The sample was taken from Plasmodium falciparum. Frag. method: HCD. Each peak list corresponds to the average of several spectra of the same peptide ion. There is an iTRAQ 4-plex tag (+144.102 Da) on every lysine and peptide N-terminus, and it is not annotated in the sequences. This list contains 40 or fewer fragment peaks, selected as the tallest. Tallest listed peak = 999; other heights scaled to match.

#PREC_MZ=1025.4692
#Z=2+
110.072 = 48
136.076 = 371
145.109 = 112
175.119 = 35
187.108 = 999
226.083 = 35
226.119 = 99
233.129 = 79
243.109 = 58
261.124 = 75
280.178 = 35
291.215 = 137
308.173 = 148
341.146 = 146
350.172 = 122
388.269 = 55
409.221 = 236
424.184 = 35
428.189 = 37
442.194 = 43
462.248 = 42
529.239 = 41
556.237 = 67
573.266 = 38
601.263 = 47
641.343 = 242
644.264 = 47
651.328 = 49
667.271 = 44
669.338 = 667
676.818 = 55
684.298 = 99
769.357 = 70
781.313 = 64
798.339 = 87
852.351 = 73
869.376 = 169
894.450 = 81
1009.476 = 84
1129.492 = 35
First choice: YTPYPQDTNQNAYYPA [probable]
PTMs: only the fixed ones
Formula: C91[13C]3H128N21[15N]O30
Calculated monoisotopic mass: 2048.9238 Da
Explained intensity: 78%
Bond coverage: 7 of 15
Fragment ions:
187.108  y2
669.338  b4
136.076  Imm-Y
641.343  a4
409.221  b2
308.173  b1
341.146  int PQD
350.172  y3
145.109  tag ion
226.119  int PQ
684.298  int PQDTNQ
1009.476  b7
894.450  b6
233.129  int PY-CO
261.124  int PY
556.237  int PQDTN
243.109  int NQ
651.328  b4-H2O
601.263  int PYPQD
442.194  int PQDT
428.189  int NQNA
280.178  a1
424.184  int YYP